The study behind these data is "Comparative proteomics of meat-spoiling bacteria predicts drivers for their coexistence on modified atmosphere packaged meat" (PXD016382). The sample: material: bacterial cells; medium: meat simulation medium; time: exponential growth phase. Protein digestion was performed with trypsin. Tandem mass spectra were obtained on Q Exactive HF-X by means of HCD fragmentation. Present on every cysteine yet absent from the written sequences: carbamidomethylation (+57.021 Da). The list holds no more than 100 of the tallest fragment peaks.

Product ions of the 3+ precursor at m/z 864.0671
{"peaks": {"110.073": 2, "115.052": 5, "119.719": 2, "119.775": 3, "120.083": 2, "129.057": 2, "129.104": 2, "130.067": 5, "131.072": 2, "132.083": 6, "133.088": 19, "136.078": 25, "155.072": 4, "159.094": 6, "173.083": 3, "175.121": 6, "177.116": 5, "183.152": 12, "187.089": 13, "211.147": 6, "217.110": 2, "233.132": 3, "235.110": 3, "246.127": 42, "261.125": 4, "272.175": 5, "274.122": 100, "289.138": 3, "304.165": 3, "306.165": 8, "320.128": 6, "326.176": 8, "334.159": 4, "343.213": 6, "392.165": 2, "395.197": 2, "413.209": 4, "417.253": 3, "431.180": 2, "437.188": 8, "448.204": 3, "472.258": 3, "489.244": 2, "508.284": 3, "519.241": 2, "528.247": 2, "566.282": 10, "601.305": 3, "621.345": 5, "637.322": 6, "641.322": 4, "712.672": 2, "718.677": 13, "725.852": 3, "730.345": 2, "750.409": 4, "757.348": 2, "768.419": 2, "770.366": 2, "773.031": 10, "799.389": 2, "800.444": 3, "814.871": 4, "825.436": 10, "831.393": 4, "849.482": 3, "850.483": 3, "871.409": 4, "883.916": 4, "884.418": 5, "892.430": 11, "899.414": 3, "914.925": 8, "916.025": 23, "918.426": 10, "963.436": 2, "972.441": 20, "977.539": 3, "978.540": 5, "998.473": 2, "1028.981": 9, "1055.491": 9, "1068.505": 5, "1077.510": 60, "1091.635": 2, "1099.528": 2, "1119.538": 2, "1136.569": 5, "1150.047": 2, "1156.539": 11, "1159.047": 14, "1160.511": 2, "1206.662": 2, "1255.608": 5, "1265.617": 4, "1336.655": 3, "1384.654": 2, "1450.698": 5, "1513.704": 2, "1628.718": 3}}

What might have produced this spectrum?
1) SWYPIDSIDEEVTHSTEEEAPR (99%)

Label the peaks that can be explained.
{"110.073": "Imm-H", "136.078": "Imm-Y", "159.094": "Imm-W", "175.121": "y1", "183.152": "internal PI-CO", "211.147": "internal PI", "233.132": "internal YP-CO", "246.127": "a2", "261.125": "internal YP", "272.175": "y2", "274.122": "b2", "326.176": "internal PID", "343.213": "y3", "413.209": "internal PIDS", "431.180": "internal DSID", "437.188": "b3", "472.258": "y4", "489.244": "internal YPID", "519.241": "y9-H2O++", "528.247": "y9++", "601.305": "y5", "641.322": "internal PIDSID", "718.677": "y19+++", "730.345": "y6", "757.348": "y13++", "773.031": "y20+++", "814.871": "y14++", "831.393": "y7", "871.409": "y15++", "914.925": "y16++", "918.426": "y8", "963.436": "y17-H2O++", "972.441": "y17++", "1028.981": "y18++", "1055.491": "y9", "1068.505": "y19-H2O++", "1077.510": "b9", "1150.047": "y20-H2O++", "1156.539": "y10", "1159.047": "y20++", "1255.608": "y11", "1384.654": "y12", "1513.704": "y13", "1628.718": "y14"}